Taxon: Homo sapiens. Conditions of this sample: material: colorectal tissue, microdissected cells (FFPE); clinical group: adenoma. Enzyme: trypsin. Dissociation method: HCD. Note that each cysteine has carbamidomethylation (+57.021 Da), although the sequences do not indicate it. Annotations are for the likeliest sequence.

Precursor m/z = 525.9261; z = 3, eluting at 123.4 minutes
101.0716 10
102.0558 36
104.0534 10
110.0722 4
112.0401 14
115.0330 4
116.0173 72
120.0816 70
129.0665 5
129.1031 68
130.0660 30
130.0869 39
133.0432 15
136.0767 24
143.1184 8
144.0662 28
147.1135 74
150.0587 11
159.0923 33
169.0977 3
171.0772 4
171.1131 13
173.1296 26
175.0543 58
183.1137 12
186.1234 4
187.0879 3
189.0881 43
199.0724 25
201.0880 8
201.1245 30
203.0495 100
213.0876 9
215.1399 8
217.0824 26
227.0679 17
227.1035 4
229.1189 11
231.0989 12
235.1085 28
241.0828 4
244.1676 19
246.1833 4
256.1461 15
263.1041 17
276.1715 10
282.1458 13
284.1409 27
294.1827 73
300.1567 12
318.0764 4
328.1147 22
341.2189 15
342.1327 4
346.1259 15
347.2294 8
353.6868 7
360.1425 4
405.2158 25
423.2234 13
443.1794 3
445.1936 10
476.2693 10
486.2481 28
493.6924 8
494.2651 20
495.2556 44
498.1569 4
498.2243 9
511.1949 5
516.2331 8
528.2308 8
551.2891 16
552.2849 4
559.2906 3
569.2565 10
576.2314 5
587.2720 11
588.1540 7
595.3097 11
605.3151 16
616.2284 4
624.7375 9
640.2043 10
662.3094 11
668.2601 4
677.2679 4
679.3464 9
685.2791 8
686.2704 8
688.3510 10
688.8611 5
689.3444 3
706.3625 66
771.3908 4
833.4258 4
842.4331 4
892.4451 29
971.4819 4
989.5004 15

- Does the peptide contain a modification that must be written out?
  No modification to report.

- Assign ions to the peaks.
  imm. E = 102.0558 | y1-H2O = 129.1031 | y1-NH3 = 130.0869 | y1 = 147.1135 | imm. W = 159.0923 | a2 = 189.0881 | b2-H2O = 199.0724 | b2 = 217.0824 | y2 = 246.1833 | int EVA-H2O = 282.1458 | int EVA = 300.1567 | b3-H2O = 328.1147 | int TEE-H2O = 342.1327 | b3 = 346.1259 | y3 = 347.2294 | y6++ = 353.6868 | int TEE = 360.1425 | b4 = 445.1936 | y4 = 476.2693 | y8-H2O++ = 486.2481 | y8++ = 495.2556 | b5-H2O = 498.2243 | b5 = 516.2331 | b6-H2O = 569.2565 | b6 = 587.2720 | y5 = 605.3151 | y6-H2O = 688.3510 | y6-NH3 = 689.3444 | y6 = 706.3625 | y7 = 892.4451 | y8-H2O = 971.4819 | y8 = 989.5004

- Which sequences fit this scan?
  DTEVAAPWTEETVK, 99%

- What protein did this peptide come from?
  Symplekin (SYMPK, Q92797), residues 775 to 788.